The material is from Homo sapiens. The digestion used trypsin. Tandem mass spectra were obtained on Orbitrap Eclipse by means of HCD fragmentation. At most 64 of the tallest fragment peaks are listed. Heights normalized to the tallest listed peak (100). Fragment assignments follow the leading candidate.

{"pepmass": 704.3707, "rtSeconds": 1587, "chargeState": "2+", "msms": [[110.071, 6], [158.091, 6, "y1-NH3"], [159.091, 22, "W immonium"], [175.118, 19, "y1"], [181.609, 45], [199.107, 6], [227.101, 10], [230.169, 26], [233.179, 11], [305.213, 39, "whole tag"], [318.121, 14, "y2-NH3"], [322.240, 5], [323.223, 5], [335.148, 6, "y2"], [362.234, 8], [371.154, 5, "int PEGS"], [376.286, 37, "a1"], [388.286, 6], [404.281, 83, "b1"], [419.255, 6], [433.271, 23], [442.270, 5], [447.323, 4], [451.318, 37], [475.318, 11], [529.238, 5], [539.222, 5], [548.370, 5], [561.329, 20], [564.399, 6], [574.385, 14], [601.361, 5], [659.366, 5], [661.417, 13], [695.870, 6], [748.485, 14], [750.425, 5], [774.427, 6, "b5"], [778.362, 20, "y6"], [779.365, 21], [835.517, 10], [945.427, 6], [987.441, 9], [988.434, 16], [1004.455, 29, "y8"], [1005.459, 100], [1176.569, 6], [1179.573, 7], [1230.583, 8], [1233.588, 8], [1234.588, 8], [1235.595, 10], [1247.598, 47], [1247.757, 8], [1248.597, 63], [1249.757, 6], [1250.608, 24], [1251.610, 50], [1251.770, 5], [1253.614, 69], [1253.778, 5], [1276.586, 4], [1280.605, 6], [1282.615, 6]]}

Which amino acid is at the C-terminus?
R (arginine).

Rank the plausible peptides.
{"[TMTpro]-VPEGSWLC[Carbamidomethyl]R": "very high"}

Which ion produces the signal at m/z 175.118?
The ion y1 accounts for m/z 175.118: the last residue (R), charge 1+.

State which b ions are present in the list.
b1 and b5.

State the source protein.
Protein Jade-1 (JADE1, Q6IE81), residues 240 to 248 (other genes whose proteins hold it: 1).